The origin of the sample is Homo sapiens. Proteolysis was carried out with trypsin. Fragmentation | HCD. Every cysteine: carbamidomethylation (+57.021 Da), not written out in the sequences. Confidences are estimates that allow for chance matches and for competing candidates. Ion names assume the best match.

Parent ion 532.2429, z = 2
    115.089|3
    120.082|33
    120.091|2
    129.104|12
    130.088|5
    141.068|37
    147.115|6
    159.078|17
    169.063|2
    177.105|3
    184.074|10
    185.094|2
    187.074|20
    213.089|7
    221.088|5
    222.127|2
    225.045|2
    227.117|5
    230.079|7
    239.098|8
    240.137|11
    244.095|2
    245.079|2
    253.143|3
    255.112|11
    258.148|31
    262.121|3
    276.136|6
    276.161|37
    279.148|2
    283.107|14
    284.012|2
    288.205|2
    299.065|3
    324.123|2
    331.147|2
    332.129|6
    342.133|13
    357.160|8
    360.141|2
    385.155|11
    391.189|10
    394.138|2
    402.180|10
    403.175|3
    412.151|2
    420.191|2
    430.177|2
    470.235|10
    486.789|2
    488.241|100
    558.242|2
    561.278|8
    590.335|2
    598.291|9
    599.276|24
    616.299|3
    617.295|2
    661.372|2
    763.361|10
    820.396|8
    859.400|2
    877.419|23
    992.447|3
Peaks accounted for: 120.082: imm. F, 129.104: y1-H2O, 130.088: y1-NH3, 147.115: y1, 159.078: a2, 169.063: b2-H2O, 185.094: int PD-CO, 187.074: b2, 213.089: int PD, 230.079: int N[+0.9840]GG, 244.095: b3, 245.079: int DE, 258.148: y2-H2O, 262.121: int GGF, 276.136: int FQ, 276.161: y2, 283.107: b4-H2O, 324.123: int PDE-H2O, 342.133: int PDE, 391.189: y3, 402.180: y7-NH3²⁺, 430.177: b5-H2O, 470.235: y4-H2O, 488.241: y4, 558.242: b6-H2O, 598.291: y5-H2O, 599.276: y5-NH3, 616.299: y5, 763.361: y6, 820.396: y7, 859.400: y8-H2O, 877.419: y8, 992.447: y9
Plausible peptides:
1) AN[+0.9840]GGFQPDEK (high, 99%)
Mods: deamidation on N2
Formula: C45H66N12O18
Calculated monoisotopic mass: 1062.4618 Da
Precursor error: +8.9 ppm
Explained intensity: 73%
Bonds covered: 9 of 9
Protein match: Ileal sodium/bile acid cotransporter (SLC10A2, Q12908)
Protein's organism: Homo sapiens
Residues whose order the peaks leave open: none